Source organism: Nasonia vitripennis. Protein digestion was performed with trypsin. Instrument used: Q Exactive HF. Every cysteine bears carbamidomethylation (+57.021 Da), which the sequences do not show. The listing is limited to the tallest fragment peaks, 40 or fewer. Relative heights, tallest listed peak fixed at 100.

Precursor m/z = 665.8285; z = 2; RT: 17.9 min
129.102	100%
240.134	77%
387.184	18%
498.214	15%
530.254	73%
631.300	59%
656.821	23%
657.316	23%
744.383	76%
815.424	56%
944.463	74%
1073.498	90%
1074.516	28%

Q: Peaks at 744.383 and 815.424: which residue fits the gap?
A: Observed difference: 71.041. Matching residue: alanine (A). Residue mass: 71.037.

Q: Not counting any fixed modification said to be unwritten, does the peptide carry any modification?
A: Nope.

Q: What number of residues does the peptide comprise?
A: Number of residues: 11.

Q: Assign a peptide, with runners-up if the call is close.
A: EKEEALTPEER, 99%

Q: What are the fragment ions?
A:
y9	1073.498
b2-H2O	240.134
y6	744.383
y8	944.463
y4	530.254
y5	631.300
y7	815.424
precursor-NH3 2+	657.316
precursor-H2O 2+	656.821
b3	387.184
b4-H2O	498.214

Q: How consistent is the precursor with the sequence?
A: The calculated value is m/z 665.8279, and the resulting error is +0.9 ppm.

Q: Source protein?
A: Eukaryotic translation initiation factor 3 subunit J (100122713, A0A7M7G7G8), residues 86 to 96.

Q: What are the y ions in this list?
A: y4, y5, y6, y7, y8 and y9.